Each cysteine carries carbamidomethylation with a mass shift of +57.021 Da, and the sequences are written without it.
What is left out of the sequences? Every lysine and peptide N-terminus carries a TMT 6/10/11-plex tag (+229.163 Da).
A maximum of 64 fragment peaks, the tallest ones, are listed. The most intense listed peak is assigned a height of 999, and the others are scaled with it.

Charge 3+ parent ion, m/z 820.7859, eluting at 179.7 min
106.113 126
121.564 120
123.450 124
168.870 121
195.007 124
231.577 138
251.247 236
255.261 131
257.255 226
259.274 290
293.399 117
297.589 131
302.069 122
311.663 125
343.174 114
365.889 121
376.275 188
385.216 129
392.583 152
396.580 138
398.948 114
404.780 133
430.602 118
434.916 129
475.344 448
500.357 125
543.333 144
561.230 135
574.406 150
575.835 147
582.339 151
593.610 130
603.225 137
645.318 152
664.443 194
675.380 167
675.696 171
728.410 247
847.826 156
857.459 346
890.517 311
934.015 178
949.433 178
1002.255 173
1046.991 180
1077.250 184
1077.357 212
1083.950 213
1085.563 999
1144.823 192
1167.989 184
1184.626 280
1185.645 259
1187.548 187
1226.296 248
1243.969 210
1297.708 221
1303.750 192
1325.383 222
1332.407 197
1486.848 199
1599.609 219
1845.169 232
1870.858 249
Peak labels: y1+ = 376.275, y2+ = 475.344, y3+ = 574.406, y6+ = 890.517, b3+ = 543.333, b5+ = 728.410, b6+ = 857.459, b8+ = 1085.563, b9+ = 1184.626, b10+ = 1297.708
Best match: LAEQGEIDVLCIDNSVVK
Estimated probability: 0.99
Modifications: only the fixed ones
Molecular formula: C101[13C]8H184N24[15N]2O35S
Backbone bonds with an ion: 10 of 17
Taxon: Mytilus galloprovincialis
Neutral mass: 2459.336 Da

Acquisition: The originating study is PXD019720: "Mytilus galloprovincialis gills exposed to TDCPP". Biological source: Mytilus galloprovincialis. The sample: run type: fraction series; material: gills; mixed conditions: control, solvent control (acetone) and TDCPP 10 µg/L at 7 and 28 days; extract: high pH reversed-phase peptide fraction; fraction: fraction 4. Digestion enzyme: trypsin. Measurements were performed with LTQ Orbitrap Elite as the instrument.